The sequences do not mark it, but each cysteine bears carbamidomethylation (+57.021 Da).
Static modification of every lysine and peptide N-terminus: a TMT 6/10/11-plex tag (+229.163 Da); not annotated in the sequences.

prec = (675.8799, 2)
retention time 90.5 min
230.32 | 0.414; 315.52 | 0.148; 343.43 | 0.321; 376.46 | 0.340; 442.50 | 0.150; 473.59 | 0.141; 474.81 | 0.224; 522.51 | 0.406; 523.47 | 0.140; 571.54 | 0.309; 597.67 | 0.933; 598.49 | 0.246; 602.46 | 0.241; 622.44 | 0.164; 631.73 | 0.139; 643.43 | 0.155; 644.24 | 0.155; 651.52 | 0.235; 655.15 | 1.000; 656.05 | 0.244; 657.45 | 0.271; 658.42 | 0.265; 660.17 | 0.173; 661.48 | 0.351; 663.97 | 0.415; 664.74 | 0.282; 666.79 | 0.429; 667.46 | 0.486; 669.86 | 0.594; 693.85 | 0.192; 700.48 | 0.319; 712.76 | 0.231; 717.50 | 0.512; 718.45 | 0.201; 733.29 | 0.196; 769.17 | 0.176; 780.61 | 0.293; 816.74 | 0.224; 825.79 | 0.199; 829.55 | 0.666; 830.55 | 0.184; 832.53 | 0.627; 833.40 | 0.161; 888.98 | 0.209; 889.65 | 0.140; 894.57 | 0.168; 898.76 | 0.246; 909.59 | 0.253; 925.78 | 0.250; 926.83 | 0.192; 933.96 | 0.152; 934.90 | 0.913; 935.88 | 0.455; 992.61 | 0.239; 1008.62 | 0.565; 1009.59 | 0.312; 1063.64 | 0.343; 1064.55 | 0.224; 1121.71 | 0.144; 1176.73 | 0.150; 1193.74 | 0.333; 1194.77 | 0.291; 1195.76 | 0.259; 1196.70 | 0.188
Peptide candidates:
1. IVEEEYALR (99%)
PTMs: only the fixed ones
Precursor mass error: +4.3 ppm
Bond coverage: 8 of 8
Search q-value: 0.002
Protein match: GTPase, IMAP family member 7 (Gimap7, Q8R379)
Protein positions: 232-240
Organism: Mus musculus
Residues whose order the peaks leave open: none
Marked peaks: 315.52 is a1; 343.43 is b1; 442.50 is b2; 522.51 is y4; 523.47 is y4 isotope; 571.54 is b3; 651.52 is y5; 666.79 is precursor-H2O^2+; 700.48 is b4; 780.61 is y6; 829.55 is b5; 830.55 is b5 isotope; 909.59 is y7; 992.61 is b6; 1008.62 is y8; 1009.59 is y8 isotope; 1063.64 is b7; 1064.55 is b7 isotope; 1176.73 is b8

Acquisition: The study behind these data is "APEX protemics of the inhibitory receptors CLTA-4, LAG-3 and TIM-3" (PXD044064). The sample was taken from Mus musculus. Digestion was done with trypsin. The instrument in this experiment was Orbitrap Fusion; ions were fragmented by CID. The fragment scans are low resolution (about ±0.5 m/z).